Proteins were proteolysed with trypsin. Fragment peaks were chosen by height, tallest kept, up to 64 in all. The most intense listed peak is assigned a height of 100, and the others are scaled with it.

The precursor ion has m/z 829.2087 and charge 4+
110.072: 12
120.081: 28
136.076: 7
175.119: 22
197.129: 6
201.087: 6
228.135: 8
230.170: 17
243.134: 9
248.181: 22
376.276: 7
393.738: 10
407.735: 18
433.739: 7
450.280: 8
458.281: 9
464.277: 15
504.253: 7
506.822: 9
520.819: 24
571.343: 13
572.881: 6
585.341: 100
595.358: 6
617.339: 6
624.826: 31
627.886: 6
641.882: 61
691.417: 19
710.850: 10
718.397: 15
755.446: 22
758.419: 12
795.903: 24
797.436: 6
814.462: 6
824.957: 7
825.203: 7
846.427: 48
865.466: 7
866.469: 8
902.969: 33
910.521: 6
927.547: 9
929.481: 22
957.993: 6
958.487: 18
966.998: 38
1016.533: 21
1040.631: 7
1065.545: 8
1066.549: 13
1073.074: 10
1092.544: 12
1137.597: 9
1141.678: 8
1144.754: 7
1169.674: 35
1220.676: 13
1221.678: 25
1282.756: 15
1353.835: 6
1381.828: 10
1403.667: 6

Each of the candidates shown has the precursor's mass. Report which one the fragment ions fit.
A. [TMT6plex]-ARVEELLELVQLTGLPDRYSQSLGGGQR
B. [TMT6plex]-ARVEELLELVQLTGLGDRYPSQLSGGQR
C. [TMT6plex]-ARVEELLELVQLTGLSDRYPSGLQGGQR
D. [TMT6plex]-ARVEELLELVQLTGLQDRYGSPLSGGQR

Answer: B, [TMT6plex]-ARVEELLELVQLTGLGDRYPSQLSGGQR.

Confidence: secure, 99%
Peak labels: 175.119 (y1) | 504.253 (y5) | 617.339 (y6) | 929.481 (y9) | 1092.544 (y10) | 624.826 (y11 2+) | 710.850 (y13 2+) | 795.903 (y15 2+) | 846.427 (y16 2+) | 902.969 (y17 2+) | 966.998 (y18 2+) | 1016.533 (y19 2+) | 1073.074 (y20 2+) | 1137.597 (y21 2+) | 814.462 (b5) | 407.735 (b5 2+) | 927.547 (b6) | 464.277 (b6 2+) | 1040.631 (b7) | 520.819 (b7 2+) | 1169.674 (b8) | 585.341 (b8 2+) | 1282.756 (b9) | 641.882 (b9 2+) | 1381.828 (b10) | 691.417 (b10 2+) | 755.446 (b11 2+) | 1403.667 (y13-NH3) | 957.993 (y18-H2O 2+) | 958.487 (y18-NH3 2+) | 797.436 (b5-NH3) | 910.521 (b6-NH3) | 1141.678 (a8) | 1353.835 (a10) | 824.957 (precursor-NH3 4+) | 228.135 (int VQ) | 243.134 (int EL) | 136.076 (immonium Y) | 230.170 (cleaved tag) | 825.203 (precursor-NH3 4+ M+1)
Probable co-eluting peptide: [TMT6plex]-DIPYFAEVVPTAENIAVHIR/3 at m/z 828.46, with 458.281 (b2) | 718.397 (b4) | 865.466 (b5) | 1065.545 (b7) | 1220.676 (y11)